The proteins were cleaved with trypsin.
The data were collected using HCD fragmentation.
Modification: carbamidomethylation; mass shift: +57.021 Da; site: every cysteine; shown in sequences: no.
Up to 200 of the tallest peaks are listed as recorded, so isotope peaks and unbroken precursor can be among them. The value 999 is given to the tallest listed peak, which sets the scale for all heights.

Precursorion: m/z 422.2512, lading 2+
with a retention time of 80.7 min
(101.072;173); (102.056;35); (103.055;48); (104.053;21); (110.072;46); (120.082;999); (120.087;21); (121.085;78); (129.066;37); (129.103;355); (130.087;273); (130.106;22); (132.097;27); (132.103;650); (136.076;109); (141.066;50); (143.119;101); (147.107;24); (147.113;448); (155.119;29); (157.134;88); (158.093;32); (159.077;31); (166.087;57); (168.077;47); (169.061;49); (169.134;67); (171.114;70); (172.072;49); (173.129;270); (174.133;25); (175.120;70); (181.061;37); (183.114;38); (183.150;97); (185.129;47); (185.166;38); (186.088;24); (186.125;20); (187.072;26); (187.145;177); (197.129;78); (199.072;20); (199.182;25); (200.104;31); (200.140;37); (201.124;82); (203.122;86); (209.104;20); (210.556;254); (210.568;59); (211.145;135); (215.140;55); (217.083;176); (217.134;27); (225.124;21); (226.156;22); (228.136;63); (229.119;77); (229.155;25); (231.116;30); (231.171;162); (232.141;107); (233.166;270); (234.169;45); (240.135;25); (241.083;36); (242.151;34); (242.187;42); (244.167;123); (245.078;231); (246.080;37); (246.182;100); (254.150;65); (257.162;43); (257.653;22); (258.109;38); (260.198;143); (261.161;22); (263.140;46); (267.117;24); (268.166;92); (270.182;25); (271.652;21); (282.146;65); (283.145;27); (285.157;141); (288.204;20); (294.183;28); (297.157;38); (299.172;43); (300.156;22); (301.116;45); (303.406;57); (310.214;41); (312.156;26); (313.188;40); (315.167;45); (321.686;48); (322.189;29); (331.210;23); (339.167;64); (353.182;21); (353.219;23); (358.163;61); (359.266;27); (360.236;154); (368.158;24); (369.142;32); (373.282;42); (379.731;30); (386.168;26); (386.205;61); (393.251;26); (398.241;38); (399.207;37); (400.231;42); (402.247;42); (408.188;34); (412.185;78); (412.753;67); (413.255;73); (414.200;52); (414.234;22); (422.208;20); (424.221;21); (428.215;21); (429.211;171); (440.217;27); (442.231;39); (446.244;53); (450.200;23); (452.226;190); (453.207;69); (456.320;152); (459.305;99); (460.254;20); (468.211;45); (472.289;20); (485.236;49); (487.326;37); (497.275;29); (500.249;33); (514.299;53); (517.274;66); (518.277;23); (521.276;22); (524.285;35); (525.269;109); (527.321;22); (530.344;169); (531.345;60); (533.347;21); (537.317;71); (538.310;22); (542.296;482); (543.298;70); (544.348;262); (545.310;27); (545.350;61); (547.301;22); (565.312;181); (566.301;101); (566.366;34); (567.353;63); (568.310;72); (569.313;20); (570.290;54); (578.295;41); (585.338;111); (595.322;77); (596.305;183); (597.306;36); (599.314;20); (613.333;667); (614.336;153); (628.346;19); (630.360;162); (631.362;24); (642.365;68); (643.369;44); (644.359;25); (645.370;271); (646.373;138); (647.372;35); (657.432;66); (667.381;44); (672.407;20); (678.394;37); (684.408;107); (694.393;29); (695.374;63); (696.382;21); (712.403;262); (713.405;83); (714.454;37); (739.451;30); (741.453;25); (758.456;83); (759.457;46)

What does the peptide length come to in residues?
The peptide has 8 residues.

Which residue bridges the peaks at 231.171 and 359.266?
That is a gap of 128.095, so it matches lysine (K) (residue mass 128.095).

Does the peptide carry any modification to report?
Negative.

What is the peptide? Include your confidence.
EGINAKVL
Assignment confidence: fairly confident
Other candidates: none

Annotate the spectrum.
102.056 [a1], 132.103 [y1], 159.077 [a2], 169.061 [b2-H2O], 187.072 [b2], 231.171 [y2], 282.146 [b3-H2O], 285.157 [int GIN], 299.172 [int INA], 300.156 [b3], 359.266 [y3], 386.205 [a4], 413.255 [int NAKV], 414.200 [b4], 468.211 [b5-NH3], 485.236 [b5], 527.321 [y5-NH3], 544.348 [y5], 545.350 [y5 iso1], 585.338 [a6], 595.322 [b6-H2O], 596.305 [b6-NH3], 597.306 [b6-NH3 iso1], 613.333 [b6], 614.336 [b6 iso1], 657.432 [y6], 684.408 [a7], 694.393 [b7-H2O], 695.374 [b7-NH3], 696.382 [b7-NH3 iso1], 712.403 [b7], 713.405 [b7 iso1], 714.454 [y7]

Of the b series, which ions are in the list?
b2, b3, b4, b5, b6 and b7.

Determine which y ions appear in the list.
y1, y2, y3, y5, y6 and y7.

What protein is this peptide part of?
Ubiquitin carboxyl-terminal hydrolase (Usp14, Q9VKZ8), residues 324 to 331.